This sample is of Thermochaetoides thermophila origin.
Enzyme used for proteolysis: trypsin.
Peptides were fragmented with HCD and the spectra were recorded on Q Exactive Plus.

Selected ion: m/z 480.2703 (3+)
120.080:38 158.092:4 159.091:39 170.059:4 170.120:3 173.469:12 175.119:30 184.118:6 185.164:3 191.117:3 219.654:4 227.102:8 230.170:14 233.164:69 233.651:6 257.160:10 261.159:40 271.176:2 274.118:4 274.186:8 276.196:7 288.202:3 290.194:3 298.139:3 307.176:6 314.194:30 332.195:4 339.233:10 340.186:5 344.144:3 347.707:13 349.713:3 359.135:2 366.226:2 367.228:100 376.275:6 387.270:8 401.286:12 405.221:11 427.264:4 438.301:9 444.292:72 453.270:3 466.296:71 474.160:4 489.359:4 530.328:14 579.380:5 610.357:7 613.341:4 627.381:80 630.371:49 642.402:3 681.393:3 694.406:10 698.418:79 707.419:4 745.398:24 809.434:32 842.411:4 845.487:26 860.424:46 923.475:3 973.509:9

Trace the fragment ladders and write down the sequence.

The precursor at m/z 480.2703, charge 3+, has a neutral mass of 1437.789 Da.

y fragments, read from the C-terminus, starting with one water and one proton (19.018):
y1 175.119: +156.101 = R
y2 274.186: +99.067 = V
y3 387.270: +113.084 = L/I
y4 444.292: +57.022 = G
y5 630.371: +186.079 = W
y6 745.398: +115.027 = D
y7 860.424: +115.026 = D
y8 973.509: +113.085 = L/I
MH+ - last y ion: 465.29 = maybe H + V, after taking off the terminal +229.16; order not shown

b series read N-terminus first; origin at a proton (1.007):
b1 367.228: +366.221 = H with the terminal +229.16
b2 466.296: +99.068 = V
b3 579.380: +113.084 = L/I
b4 694.406: +115.026 = D
b5 809.434: +115.028 = D

Answer: the peptide is [+229.1629]-HVLDDWGLVR, with calculated mass 1437.793 Da. Telling L from I takes more than these masses.

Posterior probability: 0.99
Marked peaks: 175.119 [y1+] | 274.186 [y2+] | 387.270 [y3+] | 444.292 [y4+] | 630.371 [y5+] | 745.398 [y6+] | 860.424 [y7+] | 973.509 [y8+] | 367.228 [b1+] | 184.118 [b1++] | 466.296 [b2+] | 233.651 [b2++] | 579.380 [b3+] | 290.194 [b3++] | 694.406 [b4+] | 347.707 [b4++] | 809.434 [b5+] | 405.221 [b5++] | 158.092 [y1-NH3+] | 257.160 [y2-NH3+] | 427.264 [y4-NH3+] | 613.341 [y5-NH3+] | 307.176 [y5-NH3++] | 842.411 [y7-H2O+] | 339.233 [a1+] | 438.301 [a2+] | 344.144 [internal LDD] | 359.135 [internal DWG] | 474.160 [internal DDWG] | 159.091 [immonium W] | 230.170 [cleaved tag]